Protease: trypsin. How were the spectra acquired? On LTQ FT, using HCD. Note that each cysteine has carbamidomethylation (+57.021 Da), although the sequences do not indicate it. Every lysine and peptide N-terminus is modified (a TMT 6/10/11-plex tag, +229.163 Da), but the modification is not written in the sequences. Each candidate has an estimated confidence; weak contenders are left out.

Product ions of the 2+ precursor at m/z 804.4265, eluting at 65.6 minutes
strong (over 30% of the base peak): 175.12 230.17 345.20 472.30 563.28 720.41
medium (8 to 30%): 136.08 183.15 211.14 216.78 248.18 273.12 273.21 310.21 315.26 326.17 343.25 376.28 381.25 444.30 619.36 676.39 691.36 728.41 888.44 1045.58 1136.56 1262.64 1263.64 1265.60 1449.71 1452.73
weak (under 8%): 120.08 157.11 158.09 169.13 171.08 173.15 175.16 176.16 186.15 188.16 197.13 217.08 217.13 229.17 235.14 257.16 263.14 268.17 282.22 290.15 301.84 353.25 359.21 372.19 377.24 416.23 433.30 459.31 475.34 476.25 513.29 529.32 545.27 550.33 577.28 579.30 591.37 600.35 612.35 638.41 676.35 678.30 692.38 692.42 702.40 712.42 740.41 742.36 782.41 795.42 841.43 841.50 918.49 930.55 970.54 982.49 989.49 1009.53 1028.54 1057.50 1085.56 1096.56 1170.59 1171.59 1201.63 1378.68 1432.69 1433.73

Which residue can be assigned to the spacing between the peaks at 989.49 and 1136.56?
The gap is 147.07, which matches phenylalanine (F), residue mass 147.07.

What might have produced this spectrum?
IEFTPIDSSVDR
Match confidence: secure

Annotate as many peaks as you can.
immonium F = 120.08; y1-H2O = 157.11; y1-NH3 = 158.09; y1 = 175.12; internal PI-CO = 183.15; internal PI = 211.14; tag ion = 230.17; y2-NH3 = 273.12; y2 = 290.15; a1 = 315.26; internal PID = 326.17; b1 = 343.25; y3-NH3 = 372.19; a2 = 444.30; b2 = 472.30; y4 = 476.25; y5-H2O = 545.27; y5 = 563.28; a3 = 591.37; b3 = 619.36; y6 = 678.30; a4 = 692.42; b4-H2O = 702.40; b4 = 720.41; parent-H2O++ = 795.42; y8 = 888.44; b6 = 930.55; y9 = 989.49; b7 = 1045.58; y10 = 1136.56; b9-H2O = 1201.63; y11 = 1265.60; b11 = 1433.73

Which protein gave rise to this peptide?
Hemocyanin type 1 (A0A7R6RYX0), residues 3349 to 3360.

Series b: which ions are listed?
b1, b2, b3, b4, b6, b7 and b11.

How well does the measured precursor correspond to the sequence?
With a calculated m/z of 804.4275, the error comes to -1.3 ppm.

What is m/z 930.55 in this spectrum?
m/z 930.55 represents b6, namely the first 6 residues (IEFTPI), charge 1+.